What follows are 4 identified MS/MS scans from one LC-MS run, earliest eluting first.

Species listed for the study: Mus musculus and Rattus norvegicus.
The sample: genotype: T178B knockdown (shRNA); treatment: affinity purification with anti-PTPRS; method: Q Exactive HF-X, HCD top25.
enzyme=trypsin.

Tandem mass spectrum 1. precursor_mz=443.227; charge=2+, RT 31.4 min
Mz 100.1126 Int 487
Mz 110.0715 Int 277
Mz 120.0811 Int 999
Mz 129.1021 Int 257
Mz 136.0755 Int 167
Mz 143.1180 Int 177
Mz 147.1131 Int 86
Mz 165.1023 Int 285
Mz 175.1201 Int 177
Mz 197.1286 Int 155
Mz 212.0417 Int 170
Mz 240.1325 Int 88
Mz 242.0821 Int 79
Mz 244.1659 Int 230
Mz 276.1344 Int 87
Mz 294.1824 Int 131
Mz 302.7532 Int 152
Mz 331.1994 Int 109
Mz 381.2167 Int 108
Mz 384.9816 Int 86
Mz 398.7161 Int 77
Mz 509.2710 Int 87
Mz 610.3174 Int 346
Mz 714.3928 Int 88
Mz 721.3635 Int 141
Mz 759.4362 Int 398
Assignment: FQTGASFK
Confidence: 0.98
Alternative assignments: none close
Bond coverage: 5 of 7
Matched peaks: 120.0811 -> imm. F | 129.1021 -> y1-H2O | 147.1131 -> y1 | 276.1344 -> b2 | 294.1824 -> y2 | 381.2167 -> y3 | 509.2710 -> y5 | 610.3174 -> y6 | 721.3635 -> y7-NH3

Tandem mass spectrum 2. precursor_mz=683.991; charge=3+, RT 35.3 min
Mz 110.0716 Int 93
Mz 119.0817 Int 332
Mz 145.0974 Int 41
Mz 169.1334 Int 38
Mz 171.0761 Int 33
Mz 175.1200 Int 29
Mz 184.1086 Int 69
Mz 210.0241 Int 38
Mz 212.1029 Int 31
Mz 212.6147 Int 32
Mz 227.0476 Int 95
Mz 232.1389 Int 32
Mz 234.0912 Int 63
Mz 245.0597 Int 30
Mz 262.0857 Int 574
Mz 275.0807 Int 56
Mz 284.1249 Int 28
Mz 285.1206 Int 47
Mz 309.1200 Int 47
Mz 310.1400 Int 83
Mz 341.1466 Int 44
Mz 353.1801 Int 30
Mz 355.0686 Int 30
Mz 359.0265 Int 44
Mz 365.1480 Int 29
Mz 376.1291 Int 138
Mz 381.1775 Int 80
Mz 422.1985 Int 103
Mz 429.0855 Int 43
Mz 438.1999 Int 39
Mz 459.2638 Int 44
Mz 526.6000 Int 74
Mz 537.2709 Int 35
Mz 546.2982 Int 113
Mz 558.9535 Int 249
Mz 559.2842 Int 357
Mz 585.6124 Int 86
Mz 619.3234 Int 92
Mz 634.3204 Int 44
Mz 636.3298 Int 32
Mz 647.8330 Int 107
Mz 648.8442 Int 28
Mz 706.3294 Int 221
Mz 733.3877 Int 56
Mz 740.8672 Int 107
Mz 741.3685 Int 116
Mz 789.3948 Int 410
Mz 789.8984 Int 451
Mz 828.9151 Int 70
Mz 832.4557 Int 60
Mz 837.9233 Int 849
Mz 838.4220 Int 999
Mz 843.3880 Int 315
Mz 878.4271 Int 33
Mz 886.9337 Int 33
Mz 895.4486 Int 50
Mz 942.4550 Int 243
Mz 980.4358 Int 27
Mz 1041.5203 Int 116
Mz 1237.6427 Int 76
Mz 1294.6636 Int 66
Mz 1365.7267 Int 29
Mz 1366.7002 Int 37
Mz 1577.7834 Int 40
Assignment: TC[Carbamidomethyl]NPPDAGPVVVHC[Carbamidomethyl]SAGVGR
Confidence: 0.99
Alternative assignments: none close
Bond coverage: 14 of 19
Matched peaks: 110.0716 -> imm. H | 175.1200 -> y1 | 184.1086 -> int(NP-CO) | 212.1029 -> int(NP) | 232.1389 -> y2 | 234.0912 -> a2 | 262.0857 -> b2 | 275.0807 -> int(C[Carbamidomethyl]N) | 284.1249 -> int(PDA) | 310.1400 -> int(PPD) | 341.1466 -> int(PDAG) | 376.1291 -> b3 | 381.1775 -> int(PPDA) | 422.1985 -> y8++ | 438.1999 -> int(PPDAG) | 459.2638 -> y5 | 546.2982 -> y6 | 558.9535 -> y17+++ | 559.2842 -> y17+++ M+1 | 619.3234 -> y12++ | 647.8330 -> y13++ | 706.3294 -> y7 | 740.8672 -> y15++ | 741.3685 -> y15++ M+1 | 789.3948 -> y16++ | 789.8984 -> y16++ M+1 | 828.9151 -> y17-H2O++ | 837.9233 -> y17++ | 838.4220 -> y17++ M+1 | 843.3880 -> y8 | 942.4550 -> y9 | 1041.5203 -> y10 | 1237.6427 -> y12 | 1294.6636 -> y13 | 1577.7834 -> y16

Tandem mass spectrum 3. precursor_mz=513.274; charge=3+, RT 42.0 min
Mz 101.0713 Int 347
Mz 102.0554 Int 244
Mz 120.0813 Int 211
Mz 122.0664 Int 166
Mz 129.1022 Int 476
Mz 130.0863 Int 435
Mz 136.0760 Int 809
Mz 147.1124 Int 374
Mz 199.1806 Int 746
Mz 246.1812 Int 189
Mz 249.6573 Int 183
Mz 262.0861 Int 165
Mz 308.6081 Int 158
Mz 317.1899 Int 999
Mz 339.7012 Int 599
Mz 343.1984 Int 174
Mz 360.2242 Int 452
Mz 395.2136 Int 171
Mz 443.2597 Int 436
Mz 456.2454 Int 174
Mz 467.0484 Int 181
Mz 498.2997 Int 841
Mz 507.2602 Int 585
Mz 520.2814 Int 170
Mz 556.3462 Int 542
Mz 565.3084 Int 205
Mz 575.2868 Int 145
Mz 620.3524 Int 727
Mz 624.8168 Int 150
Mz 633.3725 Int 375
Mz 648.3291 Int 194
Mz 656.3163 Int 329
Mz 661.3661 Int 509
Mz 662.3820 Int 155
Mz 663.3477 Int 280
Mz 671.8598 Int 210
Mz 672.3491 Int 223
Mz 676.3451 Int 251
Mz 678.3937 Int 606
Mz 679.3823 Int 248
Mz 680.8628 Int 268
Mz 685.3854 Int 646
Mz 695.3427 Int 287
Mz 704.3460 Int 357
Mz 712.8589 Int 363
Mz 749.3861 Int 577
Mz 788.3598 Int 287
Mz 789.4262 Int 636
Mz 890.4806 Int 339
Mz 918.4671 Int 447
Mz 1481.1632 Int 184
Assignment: LLRDYQELM[Oxidation]NVK
Confidence: 0.99
Alternative assignments: none close
Bond coverage: 10 of 11
Matched peaks: 101.0713 -> imm. Q | 102.0554 -> imm. E | 129.1022 -> y1-H2O | 130.0863 -> y1-NH3 | 136.0760 -> imm. Y | 147.1124 -> y1 | 199.1806 -> a2 | 246.1812 -> y2 | 249.6573 -> b4++ | 262.0861 -> int(M[Oxidation]N) | 343.1984 -> y3-NH3 | 360.2242 -> y3 | 395.2136 -> b6++ | 443.2597 -> y4-CH4SO | 498.2997 -> b4 | 507.2602 -> y4 | 556.3462 -> y5-CH4SO | 633.3725 -> a5 | 656.3163 -> y10++ | 661.3661 -> b5 | 680.8628 -> y11-CH4SO++ | 685.3854 -> y6-CH4SO | 704.3460 -> y11-NH3++ | 712.8589 -> y11++ | 749.3861 -> y6 | 789.4262 -> b6 | 918.4671 -> b7

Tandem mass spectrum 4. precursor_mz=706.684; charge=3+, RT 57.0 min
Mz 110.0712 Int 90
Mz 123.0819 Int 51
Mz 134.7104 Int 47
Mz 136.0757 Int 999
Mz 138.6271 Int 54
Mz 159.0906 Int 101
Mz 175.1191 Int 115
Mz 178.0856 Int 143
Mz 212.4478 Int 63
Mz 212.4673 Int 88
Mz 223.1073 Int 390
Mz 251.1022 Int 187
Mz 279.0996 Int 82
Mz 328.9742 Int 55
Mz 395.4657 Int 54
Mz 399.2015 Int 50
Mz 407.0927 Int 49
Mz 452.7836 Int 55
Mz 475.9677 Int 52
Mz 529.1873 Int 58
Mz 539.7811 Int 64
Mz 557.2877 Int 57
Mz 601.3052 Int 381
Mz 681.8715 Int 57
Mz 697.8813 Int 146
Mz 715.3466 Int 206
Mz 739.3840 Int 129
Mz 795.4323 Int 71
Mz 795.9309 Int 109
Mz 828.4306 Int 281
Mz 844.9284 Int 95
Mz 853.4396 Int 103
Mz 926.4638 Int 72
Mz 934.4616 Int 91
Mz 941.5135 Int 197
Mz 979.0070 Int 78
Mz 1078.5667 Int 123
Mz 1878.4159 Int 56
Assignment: YSYDLNGNLHLLNPGNSAR
Confidence: 0.99
Alternative assignments: none close
Bond coverage: 9 of 18
Matched peaks: 110.0712 -> imm. H | 136.0757 -> imm. Y | 175.1191 -> y1 | 223.1073 -> a2 | 251.1022 -> b2 | 279.0996 -> int(YD) | 529.1873 -> b4 | 539.7811 -> y10++ | 601.3052 -> y6 | 681.8715 -> y13++ | 715.3466 -> y7 | 795.4323 -> y15++ | 795.9309 -> y15++ M+1 | 828.4306 -> y8 | 934.4616 -> y17++ | 941.5135 -> y9 | 1078.5667 -> y10